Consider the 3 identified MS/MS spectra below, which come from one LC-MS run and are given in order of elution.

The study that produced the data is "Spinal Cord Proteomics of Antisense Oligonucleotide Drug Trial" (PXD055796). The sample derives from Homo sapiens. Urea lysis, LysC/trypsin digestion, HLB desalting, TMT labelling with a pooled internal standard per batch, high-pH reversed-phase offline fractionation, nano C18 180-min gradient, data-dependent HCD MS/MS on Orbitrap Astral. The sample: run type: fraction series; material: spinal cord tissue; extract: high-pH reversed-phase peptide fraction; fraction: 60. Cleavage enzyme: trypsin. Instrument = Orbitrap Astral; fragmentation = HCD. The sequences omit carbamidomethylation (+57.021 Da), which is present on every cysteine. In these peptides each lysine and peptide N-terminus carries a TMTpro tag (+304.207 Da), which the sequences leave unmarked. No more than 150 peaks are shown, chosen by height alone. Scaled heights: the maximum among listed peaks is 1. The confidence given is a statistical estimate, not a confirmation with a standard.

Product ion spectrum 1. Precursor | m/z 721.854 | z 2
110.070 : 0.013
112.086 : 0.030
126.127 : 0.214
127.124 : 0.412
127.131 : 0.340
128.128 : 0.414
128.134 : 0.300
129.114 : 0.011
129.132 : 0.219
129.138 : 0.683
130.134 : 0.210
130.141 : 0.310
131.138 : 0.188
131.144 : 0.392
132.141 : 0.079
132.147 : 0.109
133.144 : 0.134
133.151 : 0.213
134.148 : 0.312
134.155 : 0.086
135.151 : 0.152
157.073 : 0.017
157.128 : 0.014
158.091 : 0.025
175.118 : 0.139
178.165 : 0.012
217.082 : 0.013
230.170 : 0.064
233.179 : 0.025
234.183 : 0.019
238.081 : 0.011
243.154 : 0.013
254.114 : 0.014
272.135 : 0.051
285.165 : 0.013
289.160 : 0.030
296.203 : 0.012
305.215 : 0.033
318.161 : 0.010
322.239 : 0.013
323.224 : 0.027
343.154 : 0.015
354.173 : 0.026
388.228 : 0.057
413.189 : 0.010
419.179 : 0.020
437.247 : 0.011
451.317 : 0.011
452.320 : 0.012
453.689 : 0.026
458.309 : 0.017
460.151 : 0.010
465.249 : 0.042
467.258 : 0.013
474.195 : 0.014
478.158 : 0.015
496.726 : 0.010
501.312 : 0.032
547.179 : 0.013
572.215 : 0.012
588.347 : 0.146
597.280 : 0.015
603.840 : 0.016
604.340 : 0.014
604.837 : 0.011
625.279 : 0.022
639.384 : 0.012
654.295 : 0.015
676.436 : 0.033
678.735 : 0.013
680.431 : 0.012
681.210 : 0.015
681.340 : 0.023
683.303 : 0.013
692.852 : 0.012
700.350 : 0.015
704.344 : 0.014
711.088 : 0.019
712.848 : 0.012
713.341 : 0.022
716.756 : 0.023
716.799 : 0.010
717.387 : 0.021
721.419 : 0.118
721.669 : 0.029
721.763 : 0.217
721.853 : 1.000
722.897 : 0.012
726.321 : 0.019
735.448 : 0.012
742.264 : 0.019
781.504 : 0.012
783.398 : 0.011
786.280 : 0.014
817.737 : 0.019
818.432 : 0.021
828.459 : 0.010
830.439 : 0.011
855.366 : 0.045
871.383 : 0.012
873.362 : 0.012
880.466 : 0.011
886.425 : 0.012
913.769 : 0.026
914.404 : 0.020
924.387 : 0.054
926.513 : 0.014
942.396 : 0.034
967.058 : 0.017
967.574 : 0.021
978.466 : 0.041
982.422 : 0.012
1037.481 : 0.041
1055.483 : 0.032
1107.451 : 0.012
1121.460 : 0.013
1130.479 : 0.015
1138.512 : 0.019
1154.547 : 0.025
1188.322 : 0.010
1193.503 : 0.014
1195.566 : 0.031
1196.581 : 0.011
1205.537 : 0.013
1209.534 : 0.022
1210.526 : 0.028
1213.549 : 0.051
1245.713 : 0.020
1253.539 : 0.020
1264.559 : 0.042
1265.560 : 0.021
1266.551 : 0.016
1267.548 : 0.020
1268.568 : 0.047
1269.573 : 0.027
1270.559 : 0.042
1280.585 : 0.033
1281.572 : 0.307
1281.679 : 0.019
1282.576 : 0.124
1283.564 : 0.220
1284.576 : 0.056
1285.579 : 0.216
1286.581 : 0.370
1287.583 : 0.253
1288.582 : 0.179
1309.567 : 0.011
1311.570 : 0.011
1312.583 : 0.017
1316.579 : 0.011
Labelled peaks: 175.12 -> y(1), 289.16 -> y(2), 388.23 -> y(3), 501.31 -> y(4), 588.35 -> y(5), 717.39 -> y(6), 818.43 -> y(7), 978.47 -> y(8), 465.25 -> b(1), 625.28 -> b(2), 726.32 -> b(3), 855.37 -> b(4), 942.40 -> b(5), 1055.48 -> b(6), 1154.55 -> b(7), 158.09 -> y(1)-NH3, 272.14 -> y(2)-NH3, 924.39 -> b(5)-H2O, 1037.48 -> b(6)-H2O, 437.25 -> a(1), 597.28 -> a(2), 914.40 -> a(5), 712.85 -> precursor-H2O(2+), 713.34 -> precursor-NH3(2+), 721.85 -> precursor(2+), 478.16 -> int. CTES, 112.09 -> imm(R-NH3), 129.11 -> imm(R), 305.22 -> whole tag, 126.13 -> reporter, 127.12 -> reporter, 127.13 -> reporter, 128.13 -> reporter, 128.13 -> reporter, 129.13 -> reporter, 129.14 -> reporter, 130.13 -> reporter, 130.14 -> reporter, 131.14 -> reporter, 131.14 -> reporter, 132.14 -> reporter, 132.15 -> reporter, 133.14 -> reporter, 133.15 -> reporter, 134.15 -> reporter, 134.16 -> reporter, 135.15 -> reporter
Possible identities:
  CCTESLVNR	firm, 99%
Cleavages seen: 8 of 8
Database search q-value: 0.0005

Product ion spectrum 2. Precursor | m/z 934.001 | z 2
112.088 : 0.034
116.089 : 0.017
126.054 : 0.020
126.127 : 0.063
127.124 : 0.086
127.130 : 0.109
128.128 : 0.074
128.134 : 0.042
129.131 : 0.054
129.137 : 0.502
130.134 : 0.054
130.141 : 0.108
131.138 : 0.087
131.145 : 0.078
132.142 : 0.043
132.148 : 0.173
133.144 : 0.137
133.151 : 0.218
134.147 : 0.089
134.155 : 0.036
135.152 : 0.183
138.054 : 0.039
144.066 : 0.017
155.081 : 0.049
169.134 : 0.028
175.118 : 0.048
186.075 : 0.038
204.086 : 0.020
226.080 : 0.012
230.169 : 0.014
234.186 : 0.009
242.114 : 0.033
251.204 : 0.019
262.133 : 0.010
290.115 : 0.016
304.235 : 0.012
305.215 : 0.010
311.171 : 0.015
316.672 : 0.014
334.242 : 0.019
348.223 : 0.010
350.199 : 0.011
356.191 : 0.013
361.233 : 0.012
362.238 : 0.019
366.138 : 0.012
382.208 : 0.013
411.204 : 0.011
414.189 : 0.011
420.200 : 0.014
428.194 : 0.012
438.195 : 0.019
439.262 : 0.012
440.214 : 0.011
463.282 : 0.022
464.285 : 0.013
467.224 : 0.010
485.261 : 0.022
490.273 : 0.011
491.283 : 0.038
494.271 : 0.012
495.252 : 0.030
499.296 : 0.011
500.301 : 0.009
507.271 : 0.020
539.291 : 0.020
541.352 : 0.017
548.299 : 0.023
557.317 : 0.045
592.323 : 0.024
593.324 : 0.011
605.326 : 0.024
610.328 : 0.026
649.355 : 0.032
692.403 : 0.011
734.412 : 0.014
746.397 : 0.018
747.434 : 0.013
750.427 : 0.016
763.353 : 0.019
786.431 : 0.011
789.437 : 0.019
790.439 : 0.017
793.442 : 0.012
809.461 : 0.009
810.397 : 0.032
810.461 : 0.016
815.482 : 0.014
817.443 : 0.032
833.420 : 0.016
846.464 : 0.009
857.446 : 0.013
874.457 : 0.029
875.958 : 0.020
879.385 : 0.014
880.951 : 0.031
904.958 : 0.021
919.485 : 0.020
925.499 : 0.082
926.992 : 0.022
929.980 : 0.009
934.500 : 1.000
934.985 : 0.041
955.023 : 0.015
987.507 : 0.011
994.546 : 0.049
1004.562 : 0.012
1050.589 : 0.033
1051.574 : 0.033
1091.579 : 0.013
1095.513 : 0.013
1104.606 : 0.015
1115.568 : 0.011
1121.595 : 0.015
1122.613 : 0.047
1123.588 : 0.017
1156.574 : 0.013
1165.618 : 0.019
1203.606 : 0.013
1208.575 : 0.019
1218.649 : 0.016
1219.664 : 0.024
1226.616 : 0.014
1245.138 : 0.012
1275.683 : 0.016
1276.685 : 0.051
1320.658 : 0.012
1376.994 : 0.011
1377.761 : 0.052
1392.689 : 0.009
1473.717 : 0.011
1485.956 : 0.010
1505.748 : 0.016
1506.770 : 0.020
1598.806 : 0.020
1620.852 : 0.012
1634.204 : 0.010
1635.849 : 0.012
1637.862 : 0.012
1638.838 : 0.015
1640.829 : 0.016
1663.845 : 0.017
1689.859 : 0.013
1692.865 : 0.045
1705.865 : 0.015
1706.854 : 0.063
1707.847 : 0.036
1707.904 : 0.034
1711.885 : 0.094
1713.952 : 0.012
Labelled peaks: 175.12 -> y(1), 499.30 -> y(5), 1121.60 -> y(13), 1218.65 -> y(14), 1275.68 -> y(15), 1505.75 -> y(17), 362.24 -> b(1), 491.28 -> b(2), 592.32 -> b(3), 649.36 -> b(4), 746.40 -> b(5), 833.42 -> b(6), 987.51 -> b(8), 1692.87 -> b(17), 539.29 -> y(6)-NH3, 610.33 -> y(7)-NH3, 334.24 -> a(1), 463.28 -> a(2), 925.50 -> precursor-NH3(2+), 242.11 -> int. GPS, 311.17 -> int. GPVG, 495.25 -> int. PSGPVG, 112.09 -> imm(R-NH3), 305.22 -> whole tag, 126.13 -> reporter, 127.12 -> reporter, 127.13 -> reporter, 128.13 -> reporter, 128.13 -> reporter, 129.13 -> reporter, 129.14 -> reporter, 130.13 -> reporter, 130.14 -> reporter, 131.14 -> reporter, 131.15 -> reporter, 132.14 -> reporter, 132.15 -> reporter, 133.14 -> reporter, 133.15 -> reporter, 134.15 -> reporter, 134.16 -> reporter, 135.15 -> reporter, 464.29 -> a(2) M+1, 593.32 -> b(3) M+1
Possible identities:
  GETGPSGPVGPAGAVGPR	good, 90%
Cleavages seen: 9 of 17
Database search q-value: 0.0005

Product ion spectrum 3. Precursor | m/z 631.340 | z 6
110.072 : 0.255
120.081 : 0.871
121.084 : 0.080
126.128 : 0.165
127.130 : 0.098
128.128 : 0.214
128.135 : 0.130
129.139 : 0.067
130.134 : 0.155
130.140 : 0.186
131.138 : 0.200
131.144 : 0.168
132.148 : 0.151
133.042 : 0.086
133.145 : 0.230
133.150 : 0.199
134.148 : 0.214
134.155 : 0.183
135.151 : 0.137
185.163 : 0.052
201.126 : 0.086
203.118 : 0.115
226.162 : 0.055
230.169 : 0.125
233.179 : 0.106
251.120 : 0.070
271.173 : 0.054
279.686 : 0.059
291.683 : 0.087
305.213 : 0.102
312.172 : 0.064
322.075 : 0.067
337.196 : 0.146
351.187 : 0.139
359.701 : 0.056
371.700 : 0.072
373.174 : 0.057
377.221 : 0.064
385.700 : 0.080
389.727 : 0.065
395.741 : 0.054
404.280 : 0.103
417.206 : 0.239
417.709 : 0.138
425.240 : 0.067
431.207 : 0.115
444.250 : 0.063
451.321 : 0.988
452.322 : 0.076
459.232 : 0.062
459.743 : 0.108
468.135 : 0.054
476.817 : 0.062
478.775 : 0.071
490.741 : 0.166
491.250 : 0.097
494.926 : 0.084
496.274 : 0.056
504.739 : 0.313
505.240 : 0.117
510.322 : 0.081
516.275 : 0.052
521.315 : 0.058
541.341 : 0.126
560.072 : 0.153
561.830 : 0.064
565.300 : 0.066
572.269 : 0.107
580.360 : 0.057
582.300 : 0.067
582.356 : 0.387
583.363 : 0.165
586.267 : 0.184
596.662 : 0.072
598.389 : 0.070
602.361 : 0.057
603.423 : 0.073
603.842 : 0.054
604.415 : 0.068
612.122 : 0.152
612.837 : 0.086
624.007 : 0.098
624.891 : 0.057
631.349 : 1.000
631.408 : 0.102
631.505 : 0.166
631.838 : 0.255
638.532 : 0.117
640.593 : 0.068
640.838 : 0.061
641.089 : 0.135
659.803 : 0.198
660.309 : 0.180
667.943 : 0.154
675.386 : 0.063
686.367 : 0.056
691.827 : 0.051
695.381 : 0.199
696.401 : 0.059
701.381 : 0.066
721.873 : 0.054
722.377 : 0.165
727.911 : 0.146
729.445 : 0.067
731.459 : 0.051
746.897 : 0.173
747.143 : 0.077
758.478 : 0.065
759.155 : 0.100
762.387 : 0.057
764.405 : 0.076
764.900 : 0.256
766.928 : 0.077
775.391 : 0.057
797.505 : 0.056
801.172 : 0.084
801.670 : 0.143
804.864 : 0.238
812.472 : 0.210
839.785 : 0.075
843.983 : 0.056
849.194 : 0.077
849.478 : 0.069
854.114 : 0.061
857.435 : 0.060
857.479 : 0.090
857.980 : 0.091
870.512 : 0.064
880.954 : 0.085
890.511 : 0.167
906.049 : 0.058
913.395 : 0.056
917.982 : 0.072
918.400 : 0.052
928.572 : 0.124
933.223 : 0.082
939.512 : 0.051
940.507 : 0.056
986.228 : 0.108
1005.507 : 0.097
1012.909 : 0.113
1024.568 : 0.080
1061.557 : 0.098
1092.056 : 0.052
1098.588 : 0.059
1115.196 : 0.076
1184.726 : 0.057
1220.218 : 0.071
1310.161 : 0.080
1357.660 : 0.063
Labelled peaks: 451.32 -> y(1), 226.16 -> y(1)(2+), 582.36 -> y(2), 291.68 -> y(2)(2+), 404.28 -> b(1), 541.34 -> b(2), 271.17 -> b(2)(2+), 701.38 -> b(3), 351.19 -> b(3)(2+), 431.21 -> b(4)(2+), 504.74 -> b(5)(2+), 586.27 -> b(6)(2+), 659.80 -> b(7)(2+), 603.84 -> y(8)-H2O(2+), 425.24 -> int. PLDV, 468.14 -> int. CCF, 496.27 -> int. PLDVA, 110.07 -> imm(H), 120.08 -> imm(F), 133.04 -> imm(C(cam)), 305.21 -> whole tag, 126.13 -> reporter, 127.13 -> reporter, 128.13 -> reporter, 128.14 -> reporter, 129.14 -> reporter, 130.13 -> reporter, 130.14 -> reporter, 131.14 -> reporter, 131.14 -> reporter, 132.15 -> reporter, 133.15 -> reporter, 133.15 -> reporter, 134.15 -> reporter, 134.16 -> reporter, 135.15 -> reporter, 121.08 -> imm(F) M+1, 452.32 -> y(1) M+1, 505.24 -> b(5)(2+) M+1, 583.36 -> y(2) M+1, 660.31 -> b(7)(2+) M+1
Possible identities:
  VHCCFYFISPFGHGLKPLDVAFMK	good, 90%
Cleavages seen: 9 of 23
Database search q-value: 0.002